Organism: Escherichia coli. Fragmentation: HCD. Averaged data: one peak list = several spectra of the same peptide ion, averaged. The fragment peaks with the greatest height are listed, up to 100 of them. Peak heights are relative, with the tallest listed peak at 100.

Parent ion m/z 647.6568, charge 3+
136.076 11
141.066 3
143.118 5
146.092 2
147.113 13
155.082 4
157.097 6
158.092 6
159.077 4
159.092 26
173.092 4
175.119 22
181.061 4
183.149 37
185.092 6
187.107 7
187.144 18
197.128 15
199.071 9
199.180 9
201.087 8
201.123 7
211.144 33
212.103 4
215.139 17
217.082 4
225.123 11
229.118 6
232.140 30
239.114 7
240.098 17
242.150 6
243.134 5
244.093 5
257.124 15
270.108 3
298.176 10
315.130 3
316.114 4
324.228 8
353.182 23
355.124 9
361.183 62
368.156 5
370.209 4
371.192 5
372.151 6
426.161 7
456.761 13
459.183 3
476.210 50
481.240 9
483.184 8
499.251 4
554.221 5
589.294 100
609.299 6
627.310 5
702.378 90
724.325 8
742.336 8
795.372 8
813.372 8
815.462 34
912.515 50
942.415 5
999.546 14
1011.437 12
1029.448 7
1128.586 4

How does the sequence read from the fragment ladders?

Precursor neutral mass is 1939.949 Da (m/z 647.6568, charge state 3+).

y ions in order from the C-terminus, measured from water plus a proton (19.018):
y1 175.119: +156.101 = R
y2 232.140: +57.021 = G
y3 361.183: +129.043 = E
y4 476.210: +115.027 = D
y5 589.294: +113.084 = L/I
y6 702.378: +113.084 = L/I
y7 815.462: +113.084 = L/I
y8 912.515: +97.053 = P
y9 999.546: +87.031 = S
y10 1128.586: +129.040 = E
The whole peptide (MH+) lies 812.37 above the last y ion, matching an unassigned stretch

b fragments, read from the N-terminus, starting with one proton (1.007):
b2 243.134: +242.127 = a gap that fits E + L/I, or K + N (order open)
b3 371.192: +128.058 = Q
b4 499.251: +128.059 = Q
b5 627.310: +128.059 = Q
b6 742.336: +115.026 = D
b7 813.372: +71.036 = A
b8 942.415: +129.043 = E
b9 1029.448: +87.033 = S

Reading, N- to C-terminus: [242.127]QQQDAESPLLLDEGR (unresolved stretches are given as masses). Leu and Ile weigh the same, so both are written L.

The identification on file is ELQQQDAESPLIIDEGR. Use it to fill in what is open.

The gap of 242.127 is EL, calculated 242.127.
Whole peptide: calculated 1939.949 Da, measured 1939.949.

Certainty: near certain
Ion assignments: 589.294: y5 | 702.378: y6 | 361.183: y3 | 476.210: y4 | 912.515: y8 | 183.149: int. PL-CO | 815.462: y7 | 211.144: int. PL | 232.140: y2 | 353.182: b3-H2O | 175.119: y1 | 215.139: a2 | 257.124: int. QQ | 999.546: y9 | 456.761: y8^2 | 1011.437: b9-H2O | 225.123: b2-H2O | 298.176: int. SPL | 199.071: int. ES-H2O | 481.240: b4-H2O | 813.372: b7 | 742.336: b6 | 324.228: int. PLI | 201.087: int. AE | 724.325: b6-H2O | 201.123: int. ID-CO | 1029.448: b9 | 242.150: int. LQ | 229.118: int. ID | 185.092: int. SP | 158.092: y1-NH3 | 157.097: int. SP-CO | 609.299: b5-H2O | 372.151: int. QQD | 371.192: b3 | 244.093: int. QD | 942.415: b8 | 627.310: b5 | 243.134: b2 | 370.209: int. LQQ | 217.082: int. ES | 1128.586: y10 | 173.092: int. AE-CO | 316.114: int. DAE | 499.251: b4 | 315.130: int. QDA | 459.183: y4-NH3